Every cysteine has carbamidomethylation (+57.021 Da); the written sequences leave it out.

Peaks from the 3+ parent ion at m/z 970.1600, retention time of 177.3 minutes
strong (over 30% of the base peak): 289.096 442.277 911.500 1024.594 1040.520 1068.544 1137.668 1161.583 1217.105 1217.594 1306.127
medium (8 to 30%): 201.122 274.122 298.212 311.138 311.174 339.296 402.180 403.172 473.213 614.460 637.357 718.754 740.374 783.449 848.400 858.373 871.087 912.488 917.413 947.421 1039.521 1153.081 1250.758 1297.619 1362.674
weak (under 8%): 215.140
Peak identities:
m/z 274.122: int IC
m/z 289.096: int CQ
m/z 298.212: b3
m/z 402.180: int ICQ
m/z 442.277: y4
m/z 783.449: y7
m/z 911.500: y8
m/z 1024.594: y9
m/z 1068.544: y19²⁺
m/z 1137.668: y10
m/z 1153.081: y20-NH3²⁺
m/z 1161.583: y20²⁺
m/z 1217.105: y21-NH3²⁺
m/z 1250.758: y11
Top hit: LAICQWGFDDEANHLLLQNNLPAVR via the M+1 peak (0.85); something unlisted (0.15)
Mods: only the fixed ones
Calculated monoisotopic mass: 2906.4497 Da
Protein match: T-complex protein 1 subunit epsilon (CCT5, P48643)
Residues: 299-323
Precursor neutral mass: 2907.458 Da (M+1 peak)

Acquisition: The sample material stems from Homo sapiens. Sample details: material: cultured cells; medium: RPMI 1640 with 10% fetal calf serum. The technique used to fragment the peptides was HCD.